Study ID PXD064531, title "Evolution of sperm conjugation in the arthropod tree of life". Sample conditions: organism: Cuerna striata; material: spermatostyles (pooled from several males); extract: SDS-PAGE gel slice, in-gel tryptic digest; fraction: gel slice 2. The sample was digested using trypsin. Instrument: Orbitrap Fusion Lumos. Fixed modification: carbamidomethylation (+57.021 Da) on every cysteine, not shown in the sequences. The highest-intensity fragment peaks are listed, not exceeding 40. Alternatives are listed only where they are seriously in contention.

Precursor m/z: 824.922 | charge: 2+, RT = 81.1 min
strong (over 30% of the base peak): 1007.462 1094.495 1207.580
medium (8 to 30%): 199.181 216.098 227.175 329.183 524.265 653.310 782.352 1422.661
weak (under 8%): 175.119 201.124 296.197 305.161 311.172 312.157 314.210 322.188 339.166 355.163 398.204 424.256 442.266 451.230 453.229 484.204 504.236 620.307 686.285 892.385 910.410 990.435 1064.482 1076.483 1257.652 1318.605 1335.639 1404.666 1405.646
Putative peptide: LISQLSPQEEAMFR (0.99)
Mods: none | Molecular formula: C72H117N19O23S | Theoretical neutral mass: 1647.8290 Da | Share of listed intensity explained: 94% | Cleavages seen: 12 of 13 | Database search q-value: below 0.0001 | Precursor neutral mass: 1647.829 Da | Order taken from the database: none
Labelled peaks: y1 at 175.119 | a2 at 199.181 | internal IS at 201.124 | internal SQ at 216.098 | b2 at 227.175 | b3-H2O at 296.197 | y2-NH3 at 305.161 | internal ISQ-H2O at 311.172 | b3 at 314.210 | y2 at 322.188 | internal ISQ at 329.183 | internal PQE at 355.163 | b4-H2O at 424.256 | b4 at 442.266 | y3 at 453.229 | internal PQEE at 484.204 | y8++ at 504.236 | y4 at 524.265 | y5 at 653.310 | internal PQEEAM at 686.285 | y6 at 782.352 | y7 at 910.410 | y8-NH3 at 990.435 | y8 at 1007.462 | y9-H2O at 1076.483 | y9 at 1094.495 | y10 at 1207.580 | y11-NH3 at 1318.605 | y11 at 1335.639 | y12-H2O at 1404.666 | y12-NH3 at 1405.646 | y12 at 1422.661